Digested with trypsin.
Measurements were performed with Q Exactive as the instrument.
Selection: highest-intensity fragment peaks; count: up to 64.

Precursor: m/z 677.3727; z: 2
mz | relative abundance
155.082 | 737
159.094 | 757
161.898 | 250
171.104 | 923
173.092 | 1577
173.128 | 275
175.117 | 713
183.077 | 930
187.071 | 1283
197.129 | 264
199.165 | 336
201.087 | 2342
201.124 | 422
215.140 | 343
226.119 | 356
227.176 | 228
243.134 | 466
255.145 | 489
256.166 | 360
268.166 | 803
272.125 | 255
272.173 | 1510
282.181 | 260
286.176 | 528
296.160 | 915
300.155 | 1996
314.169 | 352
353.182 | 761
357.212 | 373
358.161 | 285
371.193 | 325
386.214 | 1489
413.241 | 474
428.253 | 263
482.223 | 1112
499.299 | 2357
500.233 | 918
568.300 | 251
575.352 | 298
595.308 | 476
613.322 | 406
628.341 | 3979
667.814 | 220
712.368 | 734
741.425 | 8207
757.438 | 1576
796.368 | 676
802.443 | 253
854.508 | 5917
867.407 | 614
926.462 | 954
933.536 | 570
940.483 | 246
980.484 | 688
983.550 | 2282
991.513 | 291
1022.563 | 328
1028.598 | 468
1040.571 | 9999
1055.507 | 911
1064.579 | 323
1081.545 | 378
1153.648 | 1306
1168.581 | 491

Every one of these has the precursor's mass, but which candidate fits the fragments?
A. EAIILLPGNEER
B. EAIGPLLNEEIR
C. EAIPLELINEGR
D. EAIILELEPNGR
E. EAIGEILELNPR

Best fit: E

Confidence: 0.99
Peaks accounted for:
y1: 175.117
y2: 272.173
y3: 386.214
y4: 499.299
y5: 628.341
y6: 741.425
y7: 854.508
y8: 983.550
y9: 1040.571
y10: 1153.648
b2: 201.087
b3: 314.169
b4: 371.193
b5: 500.233
b6: 613.322
y2-NH3: 255.145
y9-H2O: 1022.563
b2-H2O: 183.077
b3-H2O: 296.160
b4-H2O: 353.182
b5-H2O: 482.223
b6-H2O: 595.308
a2: 173.092
a3: 286.176
internal-GE: 187.071
internal-EI-CO: 215.140
internal-IL: 227.176
internal-EI: 243.134
internal-IGE: 300.155
internal-IGEI: 413.241